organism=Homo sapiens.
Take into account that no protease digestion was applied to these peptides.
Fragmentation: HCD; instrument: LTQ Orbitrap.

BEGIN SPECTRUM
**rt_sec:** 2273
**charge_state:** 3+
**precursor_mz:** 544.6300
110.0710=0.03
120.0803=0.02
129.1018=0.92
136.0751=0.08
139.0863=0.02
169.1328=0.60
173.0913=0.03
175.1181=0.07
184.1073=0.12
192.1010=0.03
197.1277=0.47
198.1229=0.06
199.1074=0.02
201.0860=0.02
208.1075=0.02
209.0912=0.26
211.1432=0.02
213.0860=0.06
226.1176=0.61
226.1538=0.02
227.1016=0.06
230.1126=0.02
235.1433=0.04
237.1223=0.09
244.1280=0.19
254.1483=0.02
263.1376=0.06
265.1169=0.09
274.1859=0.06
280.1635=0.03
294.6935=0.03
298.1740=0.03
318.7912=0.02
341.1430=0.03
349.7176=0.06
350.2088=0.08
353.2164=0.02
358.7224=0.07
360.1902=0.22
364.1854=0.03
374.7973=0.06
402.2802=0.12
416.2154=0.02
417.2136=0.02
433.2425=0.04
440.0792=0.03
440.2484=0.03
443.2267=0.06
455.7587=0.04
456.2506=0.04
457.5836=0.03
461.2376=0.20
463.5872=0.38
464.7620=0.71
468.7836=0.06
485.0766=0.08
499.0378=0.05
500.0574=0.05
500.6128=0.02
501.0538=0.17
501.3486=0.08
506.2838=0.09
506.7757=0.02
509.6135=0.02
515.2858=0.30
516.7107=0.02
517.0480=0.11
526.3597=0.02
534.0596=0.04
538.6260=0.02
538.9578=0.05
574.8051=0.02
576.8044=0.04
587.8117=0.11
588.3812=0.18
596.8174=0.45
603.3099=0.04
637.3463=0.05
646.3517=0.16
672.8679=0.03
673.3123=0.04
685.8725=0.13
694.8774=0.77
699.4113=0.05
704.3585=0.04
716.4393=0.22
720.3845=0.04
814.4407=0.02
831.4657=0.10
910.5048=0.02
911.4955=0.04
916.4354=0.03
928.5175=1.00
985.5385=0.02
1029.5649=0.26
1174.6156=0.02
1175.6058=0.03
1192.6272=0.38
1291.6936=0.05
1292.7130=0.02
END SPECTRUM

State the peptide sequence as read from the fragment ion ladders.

The uncharged mass of the precursor at m/z 544.6300 (3+) is 1630.868 Da.

The y series goes from the C-terminus, and its starting value is water plus a proton (19.018):
y1 175.1181: +156.1003 = R
y2 274.1859: +99.0678 = V
y3 402.2802: +128.0943 = K
y4 501.3486: +99.0684 = V
y5 588.3812: +87.0326 = S
y6 716.4393: +128.0581 = Q
y7 831.4657: +115.0264 = D
y8 928.5175: +97.0518 = P
y9 1029.5649: +101.0474 = T
y10 1192.6272: +163.0623 = Y
y11 1291.6936: +99.0664 = V
From the final y ion to the whole peptide (MH+): 340.18 = a gap that this step does not resolve

b ladder from the N-terminus, baseline proton = 1.007:
b2 244.1280: +243.1207 = a gap, perhaps D + K, or G + W, or R + S
b4 440.2484: +196.1204 = a gap, perhaps P + V
b5 603.3099: +163.0615 = Y
b6 704.3585: +101.0486 = T
b8 916.4354: +212.0769 = a gap, perhaps D + P

Given the precursor mass, the b ion at 244.1280 and the y ion at 1291.6936 break bonds that are 97.06 apart: P

What the steps support is (243.1207 Da)PVYTPDQSVKVR; they leave the rest open.

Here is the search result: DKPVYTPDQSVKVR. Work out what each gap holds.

- DK: calculated 243.122, observed 243.1207
The whole peptide comes to 1630.868 Da, against 1630.868 measured.

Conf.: very strong, 99%
Annotated peaks:
175.1181 y1
274.1859 y2
402.2802 y3
501.3486 y4
588.3812 y5
294.6935 y5(2+)
716.4393 y6
358.7224 y6(2+)
831.4657 y7
928.5175 y8
464.7620 y8(2+)
1029.5649 y9
515.2858 y9(2+)
1192.6272 y10
596.8174 y10(2+)
1291.6936 y11
646.3517 y11(2+)
694.8774 y12(2+)
463.5872 y12(3+)
244.1280 b2
440.2484 b4
603.3099 b5
704.3585 b6
916.4354 b8
699.4113 y6-NH3
349.7176 y6-H2O(2+)
350.2088 y6-NH3(2+)
814.4407 y7-NH3
910.5048 y8-H2O
911.4955 y8-NH3
455.7587 y8-H2O(2+)
456.2506 y8-NH3(2+)
506.2838 y9-H2O(2+)
506.7757 y9-NH3(2+)
1174.6156 y10-H2O
1175.6058 y10-NH3
587.8117 y10-H2O(2+)
637.3463 y11-H2O(2+)
685.8725 y12-H2O(2+)
226.1176 b2-H2O
227.1016 b2-NH3
538.6260 precursor-H2O(3+)
538.9578 precursor-NH3(3+)
169.1328 int(PV-CO)
197.1277 int(PV)
199.1074 int(TP)
213.0860 int(PD)
226.1538 int(KP)
235.1433 int(VY-CO)
237.1223 int(YT-CO)
263.1376 int(VY)
265.1169 int(YT)
341.1430 int(PDQ)
360.1902 int(PVY)
364.1854 int(VYT)
461.2376 int(PVYT)
673.3123 int(PVYTPD)
136.0751 imm. Y